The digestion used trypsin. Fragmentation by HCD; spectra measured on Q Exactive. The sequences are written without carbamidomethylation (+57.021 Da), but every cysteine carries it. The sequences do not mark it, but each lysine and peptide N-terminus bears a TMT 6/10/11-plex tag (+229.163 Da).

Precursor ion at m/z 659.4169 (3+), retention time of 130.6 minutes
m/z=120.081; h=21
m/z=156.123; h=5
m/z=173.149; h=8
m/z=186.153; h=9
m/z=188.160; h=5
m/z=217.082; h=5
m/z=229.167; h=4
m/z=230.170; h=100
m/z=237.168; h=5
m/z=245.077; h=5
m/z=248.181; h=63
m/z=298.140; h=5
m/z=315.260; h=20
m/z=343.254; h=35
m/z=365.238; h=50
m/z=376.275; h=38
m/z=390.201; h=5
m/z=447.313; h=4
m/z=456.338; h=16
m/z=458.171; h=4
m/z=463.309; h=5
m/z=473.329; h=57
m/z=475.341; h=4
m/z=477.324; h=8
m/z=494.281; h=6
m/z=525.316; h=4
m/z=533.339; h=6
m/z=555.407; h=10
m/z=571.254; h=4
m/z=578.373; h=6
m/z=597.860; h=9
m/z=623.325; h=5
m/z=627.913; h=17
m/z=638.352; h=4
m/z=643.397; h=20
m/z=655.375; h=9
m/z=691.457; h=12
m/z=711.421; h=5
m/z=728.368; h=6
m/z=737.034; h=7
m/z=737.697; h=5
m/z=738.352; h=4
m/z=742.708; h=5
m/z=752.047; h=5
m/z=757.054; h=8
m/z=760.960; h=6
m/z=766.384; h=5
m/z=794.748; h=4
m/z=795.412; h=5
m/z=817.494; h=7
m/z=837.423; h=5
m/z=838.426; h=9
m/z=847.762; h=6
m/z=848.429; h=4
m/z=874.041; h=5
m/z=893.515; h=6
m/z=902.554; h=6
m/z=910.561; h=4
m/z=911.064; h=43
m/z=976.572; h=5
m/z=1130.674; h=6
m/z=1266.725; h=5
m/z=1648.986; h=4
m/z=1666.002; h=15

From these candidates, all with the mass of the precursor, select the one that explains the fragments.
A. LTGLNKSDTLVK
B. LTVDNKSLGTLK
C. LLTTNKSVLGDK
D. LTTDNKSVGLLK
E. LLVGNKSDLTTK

E, sequence LLVGNKSDLTTK. Per candidate, the matched b and y ions number 4 for A, 3 for B, 5 for C, 3 for D and 12 for E.

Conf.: near certain, 99%
Fragment matches:
- cleaved tag, 230.170
- y1+, 376.275
- b1+, 343.254
- a1+, 315.260
- b8++, 643.397
- b2+, 456.338
- y4+, 691.457
- b3+, 555.407
- y2+, 477.324
- y11++, 817.494
- y10++, 760.960
- y3+, 578.373
- y6+, 893.515
- y9++, 711.421